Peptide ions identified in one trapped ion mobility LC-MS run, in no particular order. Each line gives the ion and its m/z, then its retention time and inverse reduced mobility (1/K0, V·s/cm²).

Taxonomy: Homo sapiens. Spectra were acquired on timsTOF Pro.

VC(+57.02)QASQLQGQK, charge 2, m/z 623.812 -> 1/K0 0.928, RT 18.5 min
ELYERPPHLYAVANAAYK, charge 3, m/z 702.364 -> 1/K0 0.910, RT 49.7 min
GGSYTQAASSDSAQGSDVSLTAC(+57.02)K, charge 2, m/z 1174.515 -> 1/K0 1.256, RT 40.2 min
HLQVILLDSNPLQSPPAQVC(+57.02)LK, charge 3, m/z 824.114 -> 1/K0 0.967, RT 80.9 min
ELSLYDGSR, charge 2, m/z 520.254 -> 1/K0 0.860, RT 39.9 min
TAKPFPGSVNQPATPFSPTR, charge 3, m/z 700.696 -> 1/K0 0.913, RT 51.1 min
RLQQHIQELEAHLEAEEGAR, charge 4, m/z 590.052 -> 1/K0 0.922, RT 50.5 min
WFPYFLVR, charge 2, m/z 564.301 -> 1/K0 0.901, RT 88.4 min
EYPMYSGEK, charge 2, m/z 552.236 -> 1/K0 0.882, RT 31.1 min
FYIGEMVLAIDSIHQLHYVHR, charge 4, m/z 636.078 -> 1/K0 0.892, RT 86.4 min
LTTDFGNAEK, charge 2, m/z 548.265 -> 1/K0 0.864, RT 32.6 min
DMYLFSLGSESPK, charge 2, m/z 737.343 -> 1/K0 1.015, RT 77.5 min
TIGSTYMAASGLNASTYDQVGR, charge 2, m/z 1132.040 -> 1/K0 1.241, RT 62.8 min
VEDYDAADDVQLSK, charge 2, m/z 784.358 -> 1/K0 1.032, RT 43.9 min
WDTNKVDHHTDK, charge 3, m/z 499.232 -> 1/K0 0.768, RT 14.0 min
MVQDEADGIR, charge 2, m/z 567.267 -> 1/K0 0.859, RT 29.9 min
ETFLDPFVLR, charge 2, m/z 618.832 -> 1/K0 0.932, RT 86.6 min
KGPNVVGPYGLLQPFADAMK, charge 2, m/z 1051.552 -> 1/K0 1.226, RT 86.8 min
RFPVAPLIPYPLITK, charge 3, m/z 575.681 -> 1/K0 0.940, RT 85.4 min
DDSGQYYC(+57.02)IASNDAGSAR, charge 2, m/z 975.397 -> 1/K0 1.126, RT 45.1 min
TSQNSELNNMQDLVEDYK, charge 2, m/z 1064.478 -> 1/K0 1.203, RT 68.2 min
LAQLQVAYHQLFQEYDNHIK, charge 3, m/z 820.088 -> 1/K0 1.016, RT 72.5 min
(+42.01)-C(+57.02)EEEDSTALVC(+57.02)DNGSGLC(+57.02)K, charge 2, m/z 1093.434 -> 1/K0 1.283, RT 56.2 min
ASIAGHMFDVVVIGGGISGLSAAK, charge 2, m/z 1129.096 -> 1/K0 1.266, RT 87.0 min
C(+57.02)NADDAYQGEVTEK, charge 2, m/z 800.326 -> 1/K0 1.030, RT 29.3 min
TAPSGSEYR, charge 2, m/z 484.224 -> 1/K0 0.813, RT 12.6 min
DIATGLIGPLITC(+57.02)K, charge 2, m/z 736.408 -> 1/K0 1.005, RT 85.9 min
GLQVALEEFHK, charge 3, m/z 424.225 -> 1/K0 0.770, RT 51.8 min
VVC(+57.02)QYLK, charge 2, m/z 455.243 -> 1/K0 0.821, RT 29.4 min
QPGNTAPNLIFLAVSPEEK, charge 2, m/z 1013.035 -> 1/K0 1.172, RT 82.7 min
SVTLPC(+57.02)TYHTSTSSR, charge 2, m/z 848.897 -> 1/K0 1.093, RT 33.7 min
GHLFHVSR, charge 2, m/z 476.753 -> 1/K0 0.847, RT 16.4 min
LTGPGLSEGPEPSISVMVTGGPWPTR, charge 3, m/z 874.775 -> 1/K0 1.109, RT 88.0 min
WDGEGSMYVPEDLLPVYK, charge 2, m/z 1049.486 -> 1/K0 1.194, RT 90.1 min
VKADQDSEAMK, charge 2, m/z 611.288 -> 1/K0 0.916, RT 11.1 min
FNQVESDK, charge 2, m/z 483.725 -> 1/K0 0.847, RT 15.2 min
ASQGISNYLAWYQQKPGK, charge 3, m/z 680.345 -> 1/K0 0.922, RT 61.1 min
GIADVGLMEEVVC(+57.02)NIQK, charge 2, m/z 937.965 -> 1/K0 1.146, RT 91.6 min
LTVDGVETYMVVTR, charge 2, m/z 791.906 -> 1/K0 1.050, RT 70.4 min
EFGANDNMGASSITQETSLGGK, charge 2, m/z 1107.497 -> 1/K0 1.200, RT 57.3 min
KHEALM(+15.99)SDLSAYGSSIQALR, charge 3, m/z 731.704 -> 1/K0 0.987, RT 55.1 min
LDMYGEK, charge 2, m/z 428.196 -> 1/K0 0.773, RT 29.0 min
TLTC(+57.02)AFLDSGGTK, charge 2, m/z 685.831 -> 1/K0 0.973, RT 51.0 min
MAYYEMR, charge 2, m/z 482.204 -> 1/K0 0.849, RT 36.0 min
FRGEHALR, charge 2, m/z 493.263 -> 1/K0 0.833, RT 8.7 min
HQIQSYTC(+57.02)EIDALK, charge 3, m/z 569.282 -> 1/K0 0.816, RT 47.9 min
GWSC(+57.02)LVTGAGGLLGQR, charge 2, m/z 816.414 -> 1/K0 1.056, RT 77.7 min
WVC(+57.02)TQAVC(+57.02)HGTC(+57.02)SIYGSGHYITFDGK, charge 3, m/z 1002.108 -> 1/K0 1.169, RT 59.0 min
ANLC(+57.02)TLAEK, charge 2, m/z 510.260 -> 1/K0 0.847, RT 32.7 min
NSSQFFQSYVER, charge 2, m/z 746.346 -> 1/K0 1.011, RT 53.8 min
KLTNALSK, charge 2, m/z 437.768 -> 1/K0 0.795, RT 11.2 min
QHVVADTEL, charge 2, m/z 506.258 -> 1/K0 0.836, RT 34.0 min
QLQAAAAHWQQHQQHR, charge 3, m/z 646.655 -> 1/K0 0.901, RT 19.4 min
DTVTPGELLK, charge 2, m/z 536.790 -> 1/K0 0.859, RT 52.7 min
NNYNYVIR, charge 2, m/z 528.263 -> 1/K0 0.877, RT 35.5 min
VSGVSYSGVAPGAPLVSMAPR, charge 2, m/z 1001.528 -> 1/K0 1.175, RT 69.6 min